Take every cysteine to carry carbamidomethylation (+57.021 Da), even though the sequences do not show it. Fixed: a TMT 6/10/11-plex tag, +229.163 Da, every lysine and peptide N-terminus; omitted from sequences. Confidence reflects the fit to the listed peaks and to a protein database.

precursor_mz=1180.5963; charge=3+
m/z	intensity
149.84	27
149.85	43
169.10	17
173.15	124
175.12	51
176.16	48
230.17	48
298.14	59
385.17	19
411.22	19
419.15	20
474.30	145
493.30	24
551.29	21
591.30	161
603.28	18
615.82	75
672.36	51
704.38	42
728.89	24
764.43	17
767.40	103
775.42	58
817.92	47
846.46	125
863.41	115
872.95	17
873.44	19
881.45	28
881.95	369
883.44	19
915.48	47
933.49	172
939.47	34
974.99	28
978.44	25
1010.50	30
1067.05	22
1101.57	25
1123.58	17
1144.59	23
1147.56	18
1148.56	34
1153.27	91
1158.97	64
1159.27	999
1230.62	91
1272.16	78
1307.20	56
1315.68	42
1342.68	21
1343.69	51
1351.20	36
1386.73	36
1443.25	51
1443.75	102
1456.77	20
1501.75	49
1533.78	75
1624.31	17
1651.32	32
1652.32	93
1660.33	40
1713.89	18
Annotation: y1 (175.12); y4 (474.30); y7 (863.41); y8 (978.44); y11 (1533.78); y11^2 (767.40); y12^2 (817.92); y14^2 (881.95); y15^2 (939.47); y16^2 (974.99); y17^2 (1010.50); y18^2 (1067.05); y19^2 (1123.58); y22^2 (1272.16); y23^2 (1315.68); y24^2 (1351.20); y25^2 (1386.73); y26^2 (1443.25); y14-H2O^2 (872.95); y14-NH3^2 (873.44); y24-NH3^2 (1342.68); b3-CH4SO (591.30); b4-CH4SO (704.38); b5-CH4SO (775.42); b6-CH4SO (846.46); b7-CH4SO (933.49); b9-H2O (1147.56); b10-CH4SO (1230.62); b15-CH4SO (1713.89); prec-CH4SO^3 (1159.27); internal PAE (298.14); internal SPAE (385.17); internal PAEI (411.22); whole tag (230.17); y26^2+i (1443.75)
Candidate: M(+15.99)YDLAASPAEILAADGATPTKDNCDSVIR
Conf.: 99%
Calculated monoisotopic mass: 3538.7689 Da | Matched intensity: 73% | Precursor neutral mass: 3538.767 Da | Stretches of unproven order: M1-D3, P8-E10, G16-A17, P19-K21, N23-D25, S26-I28

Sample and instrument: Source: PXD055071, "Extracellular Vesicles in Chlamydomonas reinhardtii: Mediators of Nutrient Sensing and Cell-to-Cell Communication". Taxonomy: Chlamydomonas reinhardtii. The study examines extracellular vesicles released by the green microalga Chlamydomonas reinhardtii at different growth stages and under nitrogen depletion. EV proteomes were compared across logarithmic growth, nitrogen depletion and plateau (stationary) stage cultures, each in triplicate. Sample conditions: material: extracellular vesicles from culture medium. Protease used: trypsin. The spectra come from Orbitrap Fusion, and fragmentation was by HCD.